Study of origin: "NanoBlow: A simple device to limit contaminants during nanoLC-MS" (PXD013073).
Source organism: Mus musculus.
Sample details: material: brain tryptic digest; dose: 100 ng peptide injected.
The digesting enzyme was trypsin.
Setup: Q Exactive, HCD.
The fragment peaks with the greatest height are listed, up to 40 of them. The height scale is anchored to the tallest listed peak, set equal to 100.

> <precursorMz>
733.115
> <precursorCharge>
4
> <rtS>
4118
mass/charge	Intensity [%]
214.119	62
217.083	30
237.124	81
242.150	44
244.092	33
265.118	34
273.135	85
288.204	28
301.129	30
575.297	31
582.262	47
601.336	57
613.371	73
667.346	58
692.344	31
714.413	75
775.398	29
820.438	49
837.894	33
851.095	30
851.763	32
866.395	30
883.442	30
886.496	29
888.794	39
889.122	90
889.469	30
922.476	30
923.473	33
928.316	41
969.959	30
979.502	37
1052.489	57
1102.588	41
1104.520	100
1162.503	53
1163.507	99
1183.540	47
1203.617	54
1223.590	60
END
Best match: YTLC(cam)SDNHGIKPPTPEQYLTPLQQK with an M+1 precursor
Certainty: toss-up
Competing matches: YTLC(cam)SDN(deam)HGIKPPTPEQYLTPLQQK (long shot)
Observed mass: 2928.431 Da (M+1 peak)
Explained peaks for the first candidate: 889.12 (y23+++ 13C), 237.12 (a2+), 714.41 (y6+), 613.37 (y5+), 820.44 (y14++), 888.79 (y23+++), 265.12 (b2+), 851.10 (y22+++), 922.48 (y24+++), 969.96 (b17++)